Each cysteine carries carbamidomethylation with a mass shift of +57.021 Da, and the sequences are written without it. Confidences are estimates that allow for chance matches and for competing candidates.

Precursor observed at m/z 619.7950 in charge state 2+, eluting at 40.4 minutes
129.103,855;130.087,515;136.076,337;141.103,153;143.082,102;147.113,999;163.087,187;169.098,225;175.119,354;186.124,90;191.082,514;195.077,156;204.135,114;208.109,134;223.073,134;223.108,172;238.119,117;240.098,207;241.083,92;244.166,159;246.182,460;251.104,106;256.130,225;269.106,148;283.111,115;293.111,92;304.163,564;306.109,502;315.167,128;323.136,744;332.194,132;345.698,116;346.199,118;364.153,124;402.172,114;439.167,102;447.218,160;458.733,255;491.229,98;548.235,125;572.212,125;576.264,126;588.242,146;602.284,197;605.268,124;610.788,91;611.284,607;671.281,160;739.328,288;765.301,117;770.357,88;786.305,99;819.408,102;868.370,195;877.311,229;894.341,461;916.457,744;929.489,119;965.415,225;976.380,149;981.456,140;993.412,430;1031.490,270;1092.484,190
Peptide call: KGDPANCEVVK and a sodium ion in place of a proton (+21.982 Da), position not fixed by the fragments (90%)
Peaks accounted for: 147.113 y1; 246.182 y2; 819.408 y7; 916.457 y8; 458.733 y8(2+); 186.124 b2; 323.136 b3; 491.229 b5; 605.268 b6; 765.301 b7; 894.341 b8; 993.412 b9; 1092.484 b10; 129.103 y1-H2O; 130.087 y1-NH3; 169.098 b2-NH3; 306.109 b3-NH3; 402.172 b4-H2O; 588.242 b6-NH3; 877.311 b8-NH3; 439.167 b8-NH3(2+); 976.380 b9-NH3; 965.415 a9; 610.788 precursor-H2O(2+); 611.284 precursor-NH3(2+); 572.212 internal-PANCE; 671.281 internal-PANCEV

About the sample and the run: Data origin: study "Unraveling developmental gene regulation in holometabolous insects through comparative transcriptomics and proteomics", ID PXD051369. The sample was sourced from Bombyx mori. Conditions of this sample: material: whole animal; time: pupa, day 3 post-pupation; stage: pupa. The digesting enzyme was trypsin. Instrument = Orbitrap Exploris 480; fragmentation = HCD.